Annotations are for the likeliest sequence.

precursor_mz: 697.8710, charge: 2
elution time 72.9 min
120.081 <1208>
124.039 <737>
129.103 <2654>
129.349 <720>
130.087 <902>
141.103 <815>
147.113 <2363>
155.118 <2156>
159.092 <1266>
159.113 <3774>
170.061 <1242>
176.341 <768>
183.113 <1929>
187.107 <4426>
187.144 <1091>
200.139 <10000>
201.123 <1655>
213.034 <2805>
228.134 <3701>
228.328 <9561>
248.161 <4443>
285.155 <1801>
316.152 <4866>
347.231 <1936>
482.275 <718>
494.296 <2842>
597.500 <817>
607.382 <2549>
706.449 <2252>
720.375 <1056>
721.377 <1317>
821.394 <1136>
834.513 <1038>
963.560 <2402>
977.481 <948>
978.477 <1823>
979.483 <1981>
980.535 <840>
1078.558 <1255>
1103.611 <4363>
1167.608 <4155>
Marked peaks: 147.113 -> y1 +K | 248.161 -> y2 +T | 347.231 -> y3 +V | 494.296 -> y4 +F | 607.382 -> y5 +L | 706.449 -> y6 +V | 834.513 -> y7 +Q | 963.560 -> y8 +E | 482.275 -> y8²⁺ | 1167.608 -> y10 +GM[Oxidation] | 228.134 -> b2 +NL | 285.155 -> b3 +G | 129.103 -> y1-H2O | 130.087 -> y1-NH3 | 1103.611 -> y10-CH4SO | 200.139 -> a2 | 183.113 -> int VT-H2O | 201.123 -> int VT | 120.081 -> F immonium
Match: NLGM[Oxidation]EQVLFVTK
Posterior probability: 99%
Mods: oxidation on M4; Formula: C62H103N15O19S; Mass error: -0.1 ppm; Share of listed intensity explained: 54%; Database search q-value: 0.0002; Measured neutral mass: 1393.727 Da; Order taken from the database: N1-L2

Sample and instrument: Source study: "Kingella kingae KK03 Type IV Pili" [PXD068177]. This one is from Kingella kingae PYKK081. Sample details: strain: KK03; genotype: wild type; material: purified type IV pili; medium: chocolate agar. Cleaved with trypsin. Acquired on Orbitrap Exploris 480.